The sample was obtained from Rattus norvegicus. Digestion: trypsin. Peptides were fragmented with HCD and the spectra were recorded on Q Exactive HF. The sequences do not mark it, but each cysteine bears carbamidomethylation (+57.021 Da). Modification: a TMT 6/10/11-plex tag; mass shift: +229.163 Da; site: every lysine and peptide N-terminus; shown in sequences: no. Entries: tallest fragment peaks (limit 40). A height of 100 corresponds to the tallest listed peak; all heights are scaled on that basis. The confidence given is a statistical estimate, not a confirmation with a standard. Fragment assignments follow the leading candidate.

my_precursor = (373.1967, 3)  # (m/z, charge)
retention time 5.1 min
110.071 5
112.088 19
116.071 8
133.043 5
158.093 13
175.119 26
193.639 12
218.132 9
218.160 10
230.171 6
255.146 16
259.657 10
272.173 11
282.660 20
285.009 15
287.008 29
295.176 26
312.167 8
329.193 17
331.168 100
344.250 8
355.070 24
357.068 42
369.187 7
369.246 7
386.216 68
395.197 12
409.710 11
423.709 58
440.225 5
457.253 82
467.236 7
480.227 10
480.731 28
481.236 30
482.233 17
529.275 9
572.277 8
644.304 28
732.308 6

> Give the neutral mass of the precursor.
Neutral mass = 3 × (m/z − 1.00728) = 1116.568 Da.

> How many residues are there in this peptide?
8 residues.

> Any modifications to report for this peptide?
No, there is none to report.

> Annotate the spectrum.
  175.119 y1 +R
  272.173 y2 +P
  329.193 y3 +G
  386.216 y4 +G
  457.253 y5 +A
  572.277 y6 +D
  732.308 y7 +C
  193.639 b1^2 +R
  331.168 b3^2 +CD
  395.197 b5^2 +AG
  423.709 b6^2 +G
  158.093 y1-NH3
  255.146 y2-NH3
  312.167 y3-NH3
  369.187 y4-NH3
  440.225 y5-NH3
  529.275 b2-NH3
  644.304 b3-NH3
  112.088 immonium R-NH3
  133.043 immonium C(cam)
  230.171 whole tag

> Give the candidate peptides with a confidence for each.
RCDAGGPR [99%]

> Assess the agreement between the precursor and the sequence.
That is an error of +1.9 ppm, since the calculated m/z is 373.1960.

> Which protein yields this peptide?
THUMP domain containing 1 (AABR07005588.1, A0ABK0LET2), residues 30 to 37 (not unique: other genes encoding it, 1).